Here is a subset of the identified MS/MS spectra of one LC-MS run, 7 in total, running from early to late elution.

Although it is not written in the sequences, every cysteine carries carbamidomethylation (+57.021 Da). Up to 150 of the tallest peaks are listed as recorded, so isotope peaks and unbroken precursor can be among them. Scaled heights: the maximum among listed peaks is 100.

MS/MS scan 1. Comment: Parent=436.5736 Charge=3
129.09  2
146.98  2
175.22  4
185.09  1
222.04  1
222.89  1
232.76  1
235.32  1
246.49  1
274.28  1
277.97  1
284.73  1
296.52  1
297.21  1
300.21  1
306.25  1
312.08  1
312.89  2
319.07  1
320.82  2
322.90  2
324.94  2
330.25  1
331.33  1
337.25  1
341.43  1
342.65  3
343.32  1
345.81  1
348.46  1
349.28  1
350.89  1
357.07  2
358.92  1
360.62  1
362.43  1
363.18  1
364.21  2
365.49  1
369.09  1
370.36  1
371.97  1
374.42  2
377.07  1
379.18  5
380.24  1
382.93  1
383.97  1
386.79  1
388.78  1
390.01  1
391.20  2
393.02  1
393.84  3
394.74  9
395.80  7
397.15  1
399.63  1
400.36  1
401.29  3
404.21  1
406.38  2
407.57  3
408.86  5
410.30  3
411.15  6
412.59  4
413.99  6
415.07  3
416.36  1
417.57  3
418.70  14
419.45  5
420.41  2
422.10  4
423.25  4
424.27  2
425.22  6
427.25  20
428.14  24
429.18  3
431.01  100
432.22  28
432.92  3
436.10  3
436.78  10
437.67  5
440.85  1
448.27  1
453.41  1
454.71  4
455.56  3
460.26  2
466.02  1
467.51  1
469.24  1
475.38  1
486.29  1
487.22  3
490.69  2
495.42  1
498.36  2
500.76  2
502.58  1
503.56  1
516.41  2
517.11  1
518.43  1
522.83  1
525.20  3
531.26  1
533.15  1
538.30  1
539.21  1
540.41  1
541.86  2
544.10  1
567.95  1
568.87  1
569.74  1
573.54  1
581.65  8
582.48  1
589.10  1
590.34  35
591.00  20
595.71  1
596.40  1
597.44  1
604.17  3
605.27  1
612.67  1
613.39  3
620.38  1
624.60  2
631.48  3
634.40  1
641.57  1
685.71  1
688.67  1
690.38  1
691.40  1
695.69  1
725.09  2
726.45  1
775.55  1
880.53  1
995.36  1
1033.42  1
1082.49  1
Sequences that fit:
1. KPSDQGAHINLK - secure, 99%
Calculated mass: 1306.6993 Da
Peaks accounted for: b7++ 342.65, b4-H2O+ 410.30, b4+ 428.14, b4+ isotope 429.18, precursor-H2O+++ 431.01, y4+ 487.22, b11++ or y11-H2O++ 581.65, y11++ 590.34, b6+ 613.39

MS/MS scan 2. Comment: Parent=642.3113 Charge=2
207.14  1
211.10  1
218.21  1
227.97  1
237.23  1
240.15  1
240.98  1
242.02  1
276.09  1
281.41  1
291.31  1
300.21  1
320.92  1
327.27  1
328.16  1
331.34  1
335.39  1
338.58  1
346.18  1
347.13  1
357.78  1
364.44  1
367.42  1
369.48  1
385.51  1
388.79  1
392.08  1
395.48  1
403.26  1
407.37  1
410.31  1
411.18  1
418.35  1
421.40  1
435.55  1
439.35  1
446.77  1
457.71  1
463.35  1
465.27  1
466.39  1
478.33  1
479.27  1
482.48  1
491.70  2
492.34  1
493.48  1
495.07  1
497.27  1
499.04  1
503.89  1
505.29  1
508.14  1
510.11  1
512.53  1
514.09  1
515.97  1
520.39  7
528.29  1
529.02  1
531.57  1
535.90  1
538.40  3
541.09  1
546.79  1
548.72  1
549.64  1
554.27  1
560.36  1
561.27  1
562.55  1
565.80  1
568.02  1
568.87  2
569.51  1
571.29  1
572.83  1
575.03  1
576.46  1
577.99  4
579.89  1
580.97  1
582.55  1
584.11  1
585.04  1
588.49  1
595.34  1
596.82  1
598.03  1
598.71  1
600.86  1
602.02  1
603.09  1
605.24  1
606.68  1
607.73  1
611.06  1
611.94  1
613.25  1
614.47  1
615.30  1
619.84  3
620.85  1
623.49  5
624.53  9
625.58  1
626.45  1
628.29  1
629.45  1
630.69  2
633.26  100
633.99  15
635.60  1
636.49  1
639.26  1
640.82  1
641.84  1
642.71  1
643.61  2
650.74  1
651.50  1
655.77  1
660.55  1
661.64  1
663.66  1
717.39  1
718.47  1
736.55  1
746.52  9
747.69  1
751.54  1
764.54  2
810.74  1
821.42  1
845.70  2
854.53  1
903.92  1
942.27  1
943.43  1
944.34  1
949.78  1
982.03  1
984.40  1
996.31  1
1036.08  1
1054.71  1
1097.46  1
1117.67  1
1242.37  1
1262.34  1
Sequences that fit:
1. EGDHVIIGQCR - secure, 99%
Calculated mass: 1282.6088 Da
Peaks accounted for: b5+ 538.40, y10++ 577.99, a6+ 623.49, y6+ 746.52, y6+ isotope 747.69

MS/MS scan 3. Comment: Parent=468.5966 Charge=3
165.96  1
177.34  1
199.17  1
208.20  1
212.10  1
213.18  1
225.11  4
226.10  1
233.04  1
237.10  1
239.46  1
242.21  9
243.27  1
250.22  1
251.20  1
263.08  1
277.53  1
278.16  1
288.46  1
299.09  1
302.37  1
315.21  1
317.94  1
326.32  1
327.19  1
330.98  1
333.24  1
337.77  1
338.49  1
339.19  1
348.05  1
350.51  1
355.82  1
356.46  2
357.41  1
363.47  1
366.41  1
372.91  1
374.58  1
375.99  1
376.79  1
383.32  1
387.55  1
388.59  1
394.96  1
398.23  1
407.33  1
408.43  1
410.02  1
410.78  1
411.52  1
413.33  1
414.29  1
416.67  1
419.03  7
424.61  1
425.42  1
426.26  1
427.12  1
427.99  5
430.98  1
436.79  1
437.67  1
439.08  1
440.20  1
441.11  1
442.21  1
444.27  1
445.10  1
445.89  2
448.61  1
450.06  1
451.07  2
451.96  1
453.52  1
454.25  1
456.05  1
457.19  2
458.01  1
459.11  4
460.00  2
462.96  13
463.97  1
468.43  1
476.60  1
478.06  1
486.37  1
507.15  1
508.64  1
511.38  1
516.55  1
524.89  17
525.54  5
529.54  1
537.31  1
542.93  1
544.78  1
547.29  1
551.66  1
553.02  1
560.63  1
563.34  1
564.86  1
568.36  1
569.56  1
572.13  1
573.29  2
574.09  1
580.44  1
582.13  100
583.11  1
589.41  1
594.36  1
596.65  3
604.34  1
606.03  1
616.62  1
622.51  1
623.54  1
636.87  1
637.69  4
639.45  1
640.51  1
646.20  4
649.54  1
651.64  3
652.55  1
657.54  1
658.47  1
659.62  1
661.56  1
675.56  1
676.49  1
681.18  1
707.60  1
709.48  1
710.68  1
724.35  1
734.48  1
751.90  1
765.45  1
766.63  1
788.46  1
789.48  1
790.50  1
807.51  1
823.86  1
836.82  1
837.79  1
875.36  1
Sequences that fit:
1. IQNPDALQHVLR - probable, 90%
Calculated mass: 1402.7681 Da
Peaks accounted for: b2-NH3+ 225.11, b2+ 242.21, y7++ 419.03, precursor-H2O+++ 462.96, y9++ 524.89, y10++ 582.13, y11++ 646.20

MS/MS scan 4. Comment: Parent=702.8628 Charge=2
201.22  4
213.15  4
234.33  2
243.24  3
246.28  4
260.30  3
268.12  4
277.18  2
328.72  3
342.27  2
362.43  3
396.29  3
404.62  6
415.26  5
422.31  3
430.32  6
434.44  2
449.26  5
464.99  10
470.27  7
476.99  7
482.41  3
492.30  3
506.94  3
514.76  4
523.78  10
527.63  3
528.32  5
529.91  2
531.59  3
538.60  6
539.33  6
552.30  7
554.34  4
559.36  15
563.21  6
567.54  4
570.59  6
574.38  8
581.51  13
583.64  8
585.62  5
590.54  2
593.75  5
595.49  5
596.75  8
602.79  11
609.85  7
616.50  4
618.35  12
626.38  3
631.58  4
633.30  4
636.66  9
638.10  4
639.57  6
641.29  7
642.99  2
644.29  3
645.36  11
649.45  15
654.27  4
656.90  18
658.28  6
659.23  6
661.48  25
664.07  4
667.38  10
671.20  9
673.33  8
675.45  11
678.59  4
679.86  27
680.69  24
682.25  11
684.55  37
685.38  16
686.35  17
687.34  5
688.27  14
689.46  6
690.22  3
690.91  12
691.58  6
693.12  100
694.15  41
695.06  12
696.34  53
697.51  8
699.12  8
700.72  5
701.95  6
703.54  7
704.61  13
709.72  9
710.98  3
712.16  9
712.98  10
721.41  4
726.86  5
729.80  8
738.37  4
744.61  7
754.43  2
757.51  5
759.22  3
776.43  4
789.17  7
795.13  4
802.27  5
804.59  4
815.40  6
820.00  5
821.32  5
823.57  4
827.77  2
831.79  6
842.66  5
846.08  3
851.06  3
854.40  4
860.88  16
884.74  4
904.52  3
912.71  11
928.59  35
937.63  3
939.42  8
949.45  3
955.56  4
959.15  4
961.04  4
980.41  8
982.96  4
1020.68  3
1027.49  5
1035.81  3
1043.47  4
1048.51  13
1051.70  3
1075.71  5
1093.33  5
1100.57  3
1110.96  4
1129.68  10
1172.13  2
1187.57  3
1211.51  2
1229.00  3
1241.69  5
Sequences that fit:
1. SIEM(+15.99)PGLLWGASK - probable, 90%
Calculated mass: 1403.7119 Da
Peaks accounted for: b2+ 201.22, a4+ 449.26, y9++ 464.99, b5+ 574.38, y11++ 602.79, y6+ 661.48, y9+ 928.59, b9+ 1043.47, b10+ 1100.57

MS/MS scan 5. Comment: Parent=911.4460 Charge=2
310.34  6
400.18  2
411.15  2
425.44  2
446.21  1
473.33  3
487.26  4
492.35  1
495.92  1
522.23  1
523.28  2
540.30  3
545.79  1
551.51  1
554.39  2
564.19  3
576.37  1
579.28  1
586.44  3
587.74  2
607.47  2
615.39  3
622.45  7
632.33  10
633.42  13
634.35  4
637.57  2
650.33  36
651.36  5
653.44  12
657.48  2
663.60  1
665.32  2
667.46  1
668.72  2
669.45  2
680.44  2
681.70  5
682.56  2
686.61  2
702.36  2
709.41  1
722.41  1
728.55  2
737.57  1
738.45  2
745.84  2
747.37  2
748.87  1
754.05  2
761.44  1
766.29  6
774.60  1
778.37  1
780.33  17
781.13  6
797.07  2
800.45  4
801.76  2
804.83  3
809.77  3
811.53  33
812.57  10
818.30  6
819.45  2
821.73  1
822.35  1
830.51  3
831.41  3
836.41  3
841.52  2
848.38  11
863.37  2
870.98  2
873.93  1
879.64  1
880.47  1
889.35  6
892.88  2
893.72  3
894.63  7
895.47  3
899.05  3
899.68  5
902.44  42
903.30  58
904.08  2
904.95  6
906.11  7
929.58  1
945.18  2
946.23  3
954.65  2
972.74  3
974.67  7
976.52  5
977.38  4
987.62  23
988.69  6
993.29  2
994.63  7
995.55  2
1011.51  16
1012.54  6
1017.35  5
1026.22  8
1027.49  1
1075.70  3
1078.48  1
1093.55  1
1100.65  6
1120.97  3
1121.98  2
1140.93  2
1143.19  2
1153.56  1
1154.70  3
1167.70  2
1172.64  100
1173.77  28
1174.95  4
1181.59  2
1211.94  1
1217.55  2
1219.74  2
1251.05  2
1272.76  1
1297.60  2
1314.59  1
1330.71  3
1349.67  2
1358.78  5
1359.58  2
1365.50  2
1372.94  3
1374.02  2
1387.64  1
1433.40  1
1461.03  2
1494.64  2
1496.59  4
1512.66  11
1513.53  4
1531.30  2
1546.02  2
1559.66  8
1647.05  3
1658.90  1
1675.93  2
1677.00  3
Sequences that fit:
1. VYSNWPTYPQLYYK - secure, 99%
Calculated mass: 1820.8774 Da
Peaks accounted for: y2+ 310.34, y3+ 473.33, y4+ 586.44, a5+ 622.45, b5-H2O+ 632.33, b5-NH3+ 633.42, b5-NH3+ isotope 634.35, b5+ 650.33, b5+ isotope 651.36, y12++ 780.33, y6+ 811.53, y6+ isotope 812.57, b7-H2O+ 830.51, b7+ 848.38, precursor-H2O++ 902.44, precursor-NH3++ 903.30, y7+ 974.67, b8+ 1011.51, b8+ isotope 1012.54, y8+ 1075.70, y9-H2O+ 1154.70, y9+ 1172.64, y9+ isotope 1173.77, y10+ 1358.78, b12+ 1512.66, b12+ isotope 1513.53, y12+ 1559.66, b13+ 1675.93

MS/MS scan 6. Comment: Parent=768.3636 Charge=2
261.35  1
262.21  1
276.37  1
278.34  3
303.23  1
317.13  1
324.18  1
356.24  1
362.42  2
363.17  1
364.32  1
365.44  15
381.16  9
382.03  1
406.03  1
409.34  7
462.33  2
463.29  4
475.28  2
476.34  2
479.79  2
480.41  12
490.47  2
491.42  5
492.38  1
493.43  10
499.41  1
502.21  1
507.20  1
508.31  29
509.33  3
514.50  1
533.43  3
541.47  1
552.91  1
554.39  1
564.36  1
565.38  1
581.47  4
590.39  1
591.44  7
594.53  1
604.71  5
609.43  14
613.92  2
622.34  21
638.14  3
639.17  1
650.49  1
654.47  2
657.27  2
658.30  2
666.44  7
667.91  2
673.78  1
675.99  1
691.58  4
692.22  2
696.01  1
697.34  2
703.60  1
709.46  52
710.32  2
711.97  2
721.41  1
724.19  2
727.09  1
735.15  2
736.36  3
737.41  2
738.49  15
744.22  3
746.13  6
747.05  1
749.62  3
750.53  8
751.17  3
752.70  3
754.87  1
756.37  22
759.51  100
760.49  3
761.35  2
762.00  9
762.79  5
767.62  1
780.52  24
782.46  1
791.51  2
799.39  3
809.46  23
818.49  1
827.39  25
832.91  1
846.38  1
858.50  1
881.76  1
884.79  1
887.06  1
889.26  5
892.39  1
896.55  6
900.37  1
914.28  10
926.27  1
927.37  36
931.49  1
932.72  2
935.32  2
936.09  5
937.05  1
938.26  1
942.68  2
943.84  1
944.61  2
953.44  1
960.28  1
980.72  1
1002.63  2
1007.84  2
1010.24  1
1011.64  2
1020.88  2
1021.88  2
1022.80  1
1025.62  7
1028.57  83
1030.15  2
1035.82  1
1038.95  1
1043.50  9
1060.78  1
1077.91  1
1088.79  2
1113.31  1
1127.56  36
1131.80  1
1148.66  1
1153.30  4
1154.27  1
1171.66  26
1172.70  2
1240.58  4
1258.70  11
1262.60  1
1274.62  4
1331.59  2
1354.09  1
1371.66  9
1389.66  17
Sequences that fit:
1. GFGFVTFASEQSMK - secure, 99%
Calculated mass: 1534.7126 Da
Peaks accounted for: y2+ 278.34, y3+ 365.44, a4+ 381.16, b4+ 409.34, y4-H2O+ 475.28, a5+ 480.41, y4+ 493.43, b5+ 508.31, b5+ isotope 509.33, a6+ 581.47, b6-H2O+ 591.44, b6+ 609.43, y5+ 622.34, y12++ 666.44, y6+ 709.46, y6+ isotope 710.32, b7-H2O+ 738.49, b7+ 756.37, precursor-H2O++ 759.51, y7+ 780.52, b8-H2O+ 809.46, b8+ 827.39, b9-H2O+ 896.55, b9+ 914.28, y8+ 927.37, y9-NH3+ 1011.64, b10-H2O+ 1025.62, y9+ 1028.57, b10+ 1043.50, y10+ 1127.56, b11+ 1171.66, b11+ isotope 1172.70, b12-H2O+ 1240.58, b12+ 1258.70, y11+ 1274.62, b13-H2O+ 1371.66, b13+ 1389.66

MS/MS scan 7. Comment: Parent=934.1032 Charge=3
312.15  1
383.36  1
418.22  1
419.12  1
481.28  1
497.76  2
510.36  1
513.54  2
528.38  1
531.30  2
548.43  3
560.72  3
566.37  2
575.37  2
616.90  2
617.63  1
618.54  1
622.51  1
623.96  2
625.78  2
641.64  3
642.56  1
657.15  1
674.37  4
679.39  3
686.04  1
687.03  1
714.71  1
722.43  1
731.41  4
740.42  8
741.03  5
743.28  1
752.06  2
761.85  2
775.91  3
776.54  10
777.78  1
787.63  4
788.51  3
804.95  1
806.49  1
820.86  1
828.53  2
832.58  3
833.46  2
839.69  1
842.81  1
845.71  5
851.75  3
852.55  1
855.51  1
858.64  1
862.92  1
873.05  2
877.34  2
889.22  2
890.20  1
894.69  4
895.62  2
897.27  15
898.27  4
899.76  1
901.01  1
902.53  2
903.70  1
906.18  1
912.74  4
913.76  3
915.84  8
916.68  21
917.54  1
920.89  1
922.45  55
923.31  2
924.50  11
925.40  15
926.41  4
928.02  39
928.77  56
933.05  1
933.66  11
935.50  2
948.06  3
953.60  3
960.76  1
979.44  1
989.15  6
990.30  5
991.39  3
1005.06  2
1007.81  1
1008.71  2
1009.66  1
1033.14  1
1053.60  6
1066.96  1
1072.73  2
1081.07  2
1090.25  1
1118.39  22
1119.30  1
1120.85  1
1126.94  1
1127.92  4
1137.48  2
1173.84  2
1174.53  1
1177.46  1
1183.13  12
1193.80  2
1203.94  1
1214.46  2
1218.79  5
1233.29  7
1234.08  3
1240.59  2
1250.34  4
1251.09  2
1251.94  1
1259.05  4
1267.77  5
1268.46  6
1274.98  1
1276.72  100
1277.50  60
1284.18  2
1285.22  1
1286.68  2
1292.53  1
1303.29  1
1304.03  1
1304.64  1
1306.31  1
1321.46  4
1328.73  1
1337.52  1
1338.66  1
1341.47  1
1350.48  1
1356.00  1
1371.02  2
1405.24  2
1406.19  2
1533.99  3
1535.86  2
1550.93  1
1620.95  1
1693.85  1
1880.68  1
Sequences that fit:
1. TFSTEEEAIELANDTHYGLGSAVMSK - secure, 99%
Calculated mass: 2799.2909 Da
Peaks accounted for: b5+ 566.37, y11++ 575.37, y13-H2O++ 674.37, y7+ 679.39, y14-H2O++ 731.41, y14++ 740.42, b8-H2O+ 877.34, y17++ 897.27, precursor-H2O+++ 928.02, y18++ 953.60, y19++ 989.15, b18++ 1005.06, y20++ 1053.60, y21++ 1118.39, b23++ 1218.79, y23++ 1233.29, y24-H2O++ 1267.77, y24++ 1276.72, b24++ 1284.18, b12+ 1321.46

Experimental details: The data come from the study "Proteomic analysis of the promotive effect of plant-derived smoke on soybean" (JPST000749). Experimental condition: organism: Glycine max (soybean). The protease here was trypsin. Note that the instrument was LTQ Orbitrap. Expect fragment mass errors of up to 0.5 m/z.